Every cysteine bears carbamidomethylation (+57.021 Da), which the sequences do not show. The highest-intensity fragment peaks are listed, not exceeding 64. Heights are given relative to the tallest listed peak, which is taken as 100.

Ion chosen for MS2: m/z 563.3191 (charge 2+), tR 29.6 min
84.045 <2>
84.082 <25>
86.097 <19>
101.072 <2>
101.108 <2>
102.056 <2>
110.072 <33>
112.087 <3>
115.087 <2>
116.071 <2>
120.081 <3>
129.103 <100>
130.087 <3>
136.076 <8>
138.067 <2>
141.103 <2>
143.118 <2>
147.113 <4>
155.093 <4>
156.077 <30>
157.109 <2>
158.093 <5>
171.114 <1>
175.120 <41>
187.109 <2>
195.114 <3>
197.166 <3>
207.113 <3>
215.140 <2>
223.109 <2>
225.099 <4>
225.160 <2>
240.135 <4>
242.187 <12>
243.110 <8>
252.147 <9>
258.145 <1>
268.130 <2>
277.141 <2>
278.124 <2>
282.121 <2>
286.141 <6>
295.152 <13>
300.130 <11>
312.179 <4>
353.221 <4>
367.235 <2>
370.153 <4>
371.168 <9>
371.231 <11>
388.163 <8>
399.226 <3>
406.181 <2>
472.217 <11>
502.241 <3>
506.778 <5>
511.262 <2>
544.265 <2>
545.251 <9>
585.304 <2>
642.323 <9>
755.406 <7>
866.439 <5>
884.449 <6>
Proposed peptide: LKELGITAGSH (prob. 99%)
Elemental formula: C49H84N14O16; Calculated mass: 1124.6190 Da; Error: +4.1 ppm; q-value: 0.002; Neutral mass: 1124.624 Da; Cleavage: one end was not made by the enzyme
Fragment annotation:
156.077: y1
243.110: y2
300.130: y3
371.168: y4
472.217: y5
585.304: y6
642.323: y7
755.406: y8
884.449: y9
506.778: y10++
242.187: b2
371.231: b3
138.067: y1-H2O
225.099: y2-H2O
282.121: y3-H2O
866.439: y9-H2O
225.160: b2-NH3
353.221: b3-H2O
84.045: E-H2O immonium
84.082: K-NH3 immonium
86.097: L/I immonium
101.108: K immonium
102.056: E immonium
110.072: H immonium

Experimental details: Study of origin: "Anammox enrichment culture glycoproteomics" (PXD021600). The study covers Candidatus Kuenenia stuttgartensis and Candidatus Brocadia sapporoensis. Sample details: material: enrichment culture biomass. Digest: trypsin. The mass spectrometer used was Q Exactive, with HCD as the fragmentation method.